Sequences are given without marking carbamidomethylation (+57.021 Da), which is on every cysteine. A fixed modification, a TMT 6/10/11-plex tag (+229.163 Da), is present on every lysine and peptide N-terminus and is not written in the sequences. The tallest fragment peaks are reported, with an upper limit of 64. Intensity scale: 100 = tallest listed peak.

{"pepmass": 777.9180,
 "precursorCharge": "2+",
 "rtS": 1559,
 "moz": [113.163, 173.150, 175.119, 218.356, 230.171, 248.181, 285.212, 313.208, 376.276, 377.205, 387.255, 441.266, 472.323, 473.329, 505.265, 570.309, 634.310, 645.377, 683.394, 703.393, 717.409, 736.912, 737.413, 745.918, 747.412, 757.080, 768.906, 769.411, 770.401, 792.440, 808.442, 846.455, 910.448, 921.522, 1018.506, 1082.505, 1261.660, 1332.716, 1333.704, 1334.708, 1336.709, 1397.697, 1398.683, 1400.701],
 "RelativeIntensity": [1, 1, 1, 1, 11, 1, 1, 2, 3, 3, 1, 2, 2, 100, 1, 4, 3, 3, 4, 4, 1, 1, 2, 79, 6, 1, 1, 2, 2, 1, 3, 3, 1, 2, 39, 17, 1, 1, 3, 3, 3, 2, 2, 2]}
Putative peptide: M[+15.9949]QELYGDPK
Assignment confidence: 99%
PTMs: oxidation on M1; Error: +3.2 ppm; Backbone bonds with an ion: 7 of 8; Precursor neutral mass: 1553.821 Da
Peaks accounted for:
473.329  y2
745.918  precursor-CH4SO(2+)
1018.506  b7-CH4SO
1082.505  b7
230.171  intact tag
570.309  b3-CH4SO
683.394  b4-CH4SO
645.377  y4
376.276  y1
846.455  b5-CH4SO
808.442  y5
377.205  b1
634.310  b3
921.522  y6
769.411  precursor-H2O(2+) 13C
441.266  b2-CH4SO
910.448  b5
505.265  b2
768.906  precursor-H2O(2+)

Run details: The sample is from Rattus norvegicus. Conditions of this sample: material: adenohypophysis; multiplexed conditions: negative control and GnRH (gonadorelin) treated. enzyme=trypsin. Note that the data were acquired on Q Exactive HF with HCD fragmentation.